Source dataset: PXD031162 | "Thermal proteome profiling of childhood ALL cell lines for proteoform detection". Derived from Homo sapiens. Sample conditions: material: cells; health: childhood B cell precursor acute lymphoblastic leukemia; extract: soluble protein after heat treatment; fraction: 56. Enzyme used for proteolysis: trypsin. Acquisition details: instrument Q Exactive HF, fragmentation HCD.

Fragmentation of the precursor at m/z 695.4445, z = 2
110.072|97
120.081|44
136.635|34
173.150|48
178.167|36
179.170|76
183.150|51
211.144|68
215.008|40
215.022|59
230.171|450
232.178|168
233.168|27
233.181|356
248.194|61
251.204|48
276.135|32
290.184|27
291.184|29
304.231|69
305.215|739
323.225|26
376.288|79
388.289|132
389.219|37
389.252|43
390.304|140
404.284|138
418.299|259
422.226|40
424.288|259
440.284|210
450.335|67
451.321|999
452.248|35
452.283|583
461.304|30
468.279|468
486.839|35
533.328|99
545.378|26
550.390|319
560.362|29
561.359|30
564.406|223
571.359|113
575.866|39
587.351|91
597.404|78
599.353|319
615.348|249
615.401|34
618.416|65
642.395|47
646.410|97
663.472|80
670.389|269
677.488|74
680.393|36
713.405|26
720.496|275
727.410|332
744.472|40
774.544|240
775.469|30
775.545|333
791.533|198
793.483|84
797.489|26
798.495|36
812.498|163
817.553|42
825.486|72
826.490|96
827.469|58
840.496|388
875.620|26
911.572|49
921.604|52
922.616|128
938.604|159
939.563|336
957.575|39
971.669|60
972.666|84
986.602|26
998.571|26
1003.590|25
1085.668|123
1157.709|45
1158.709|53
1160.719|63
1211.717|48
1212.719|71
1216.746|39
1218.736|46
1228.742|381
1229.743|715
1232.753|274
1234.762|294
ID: [TMTpro]-FFAGLVK[TMTpro] 0.99
Modified residues: a TMTpro tag on the N-terminus and a TMTpro tag on K7; Formula: C56[13C]14H110N10[15N]4O14; Precursor error: +4.8 ppm; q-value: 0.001; Termini: one end was not made by the enzyme; Residues whose order the peaks leave open: none
Ion assignments:
y1: 451.321
tag ion: 305.215
b1: 452.283
b5: 840.496
b6: 939.563
b4: 727.410
b2: 599.353
y2: 550.390
y4: 720.496
b3: 670.389
a1: 424.288
y5: 791.533
a5: 812.498
y6: 938.604
a2: 571.359
y3: 663.472
a6: 911.572
a3: 642.395
immonium F: 120.081
int(FAGL): 389.219
int(FAG): 276.135